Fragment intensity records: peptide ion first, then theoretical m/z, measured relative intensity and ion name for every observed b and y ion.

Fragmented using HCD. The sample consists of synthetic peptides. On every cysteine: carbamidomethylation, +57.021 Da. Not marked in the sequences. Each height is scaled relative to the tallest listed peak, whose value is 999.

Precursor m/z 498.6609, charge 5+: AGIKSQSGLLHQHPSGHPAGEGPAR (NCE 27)
129.07	95 [b2]
175.12	48 [y1]
200.62	24 [y4++]
242.15	24 [b3]
246.16	12 [y2]
293.17	36 [b6++]
336.69	24 [b7++]
343.21	59 [y3]
365.20	24 [b8++]
377.70	999 [y8++]
378.19	583 [y12+++]
400.23	178 [y4]
423.87	12 [y13+++]
446.23	12 [y9++]
453.25	36 [b13+++]
457.28	24 [b5]
466.56	36 [y14+++]
512.25	404 [y15+++]
518.25	71 [y11++]
529.27	48 [y5]
546.81	48 [b11++]
549.94	404 [y16+++]
566.78	357 [y12++]
579.30	464 [b17+++]
585.34	83 [b6]
586.29	654 [y6]
587.64	155 [y17+++]
606.64	452 [y18+++]
610.84	48 [b12++]
611.66	36 [b18+++]
635.31	107 [y13++]
635.65	274 [y19+++]
654.34	24 [b20+++]
657.33	166 [y7]
672.37	24 [b7]
678.34	24 [y20+++]
679.37	297 [b13++]
697.36	36 [b21+++]
699.34	48 [y14++]
707.35	238 [y21+++]
716.36	24 [b22+++]
729.39	166 [b8]
750.05	48 [y22+++]
754.38	190 [y8]
767.87	36 [y15++]
771.41	12 [b15++]
799.92	107 [b16++]
824.41	12 [y16++]
842.47	83 [b9]
955.56	24 [b10]
1132.55	24 [y12]

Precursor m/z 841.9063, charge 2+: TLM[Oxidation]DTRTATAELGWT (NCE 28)
120.07	20 [y1]
215.14	110 [b2]
306.14	350 [y2]
362.17	20 [b3]
363.17	60 [y3]
453.72	20 [b8++]
476.25	100 [y4]
477.20	20 [b4]
504.24	80 [b9++]
539.76	110 [b10++]
578.25	20 [b5]
604.28	460 [b11++]
605.29	30 [y5]
660.83	120 [b12++]
661.32	70 [y12++]
676.33	20 [y6]
689.34	230 [b13++]
734.35	50 [b6]
782.38	180 [b14++]
835.40	40 [b7]
906.43	140 [b8]
1007.48	130 [b9]
1078.52	230 [b10]
1105.56	20 [y10]
1206.61	30 [y11]
1207.56	559 [b11]
1320.65	410 [b12]
1321.64	220 [y12]
1377.67	999 [b13]
1468.67	30 [y13]

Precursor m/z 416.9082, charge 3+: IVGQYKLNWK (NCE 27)
147.11	70 [y1]
213.16	80 [b2]
333.19	60 [y2]
426.24	60 [y6++]
447.24	60 [y3]
490.27	40 [y7++]
518.78	999 [y8++]
560.32	130 [y4]
568.32	759 [y9++]
688.41	80 [y5]
851.48	140 [y6]
1036.56	20 [y8]

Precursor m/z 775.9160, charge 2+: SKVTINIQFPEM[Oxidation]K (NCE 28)
147.11	86 [y1]
216.13	771 [b2]
294.15	257 [y2]
315.20	485 [b3]
416.25	228 [b4]
520.24	999 [y4]
529.33	314 [b5]
643.38	114 [b6]
667.31	400 [y5]
732.40	57 [y12++]
756.46	143 [b7]
795.37	285 [y6]
884.52	143 [b8]
908.45	228 [y7]
1022.50	628 [y8]
1031.59	314 [b9]
1135.58	257 [y9]
1236.63	599 [y10]
1257.68	114 [b11]
1335.70	342 [y11]
1404.72	29 [b12]

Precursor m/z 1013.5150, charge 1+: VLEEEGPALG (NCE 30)
189.12	200 [y2]
260.16	90 [y3]
342.20	350 [b3]
357.21	999 [y4]
414.23	549 [y5]
471.24	290 [b4]
543.28	120 [y6]
600.29	120 [b5]
657.31	200 [b6]
825.40	330 [b8]

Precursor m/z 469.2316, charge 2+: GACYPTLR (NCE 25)
129.07	80 [b2]
175.12	30 [y1]
243.66	30 [y4++]
289.10	340 [b3]
389.25	30 [y3]
405.20	240 [y6++]
440.72	10 [y7++]
452.16	20 [b4]
486.30	999 [y4]
649.37	500 [y5]
809.40	220 [y6]

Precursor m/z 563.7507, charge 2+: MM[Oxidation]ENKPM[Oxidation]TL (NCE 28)
132.10	202 [y1]
233.15	363 [y2]
279.08	525 [b2]
408.13	303 [b3]
477.24	827 [y4]
498.20	141 [b8++]
522.17	91 [b4]
605.33	212 [y5]
719.38	636 [y6]
848.42	999 [y7]
894.35	232 [b7]

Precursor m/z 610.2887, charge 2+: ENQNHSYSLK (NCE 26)
147.11	999 [y1]
244.09	180 [b2]
260.20	250 [y2]
347.23	470 [y3]
372.15	150 [b3]
488.75	360 [y8++]
510.29	200 [y4]
537.24	100 [b9++]
545.77	919 [y9++]
597.32	729 [y5]
623.25	240 [b5]
710.29	210 [b6]
734.38	529 [y6]
848.43	669 [y7]
873.35	200 [b7]
960.38	330 [b8]
976.48	280 [y8]
1073.46	350 [b9]

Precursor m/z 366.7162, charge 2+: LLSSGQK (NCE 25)
147.11	20 [y1]
227.18	150 [b2]
275.17	10 [y2]
332.19	40 [y3]
419.22	50 [y4]
506.26	999 [y5]
619.34	240 [y6]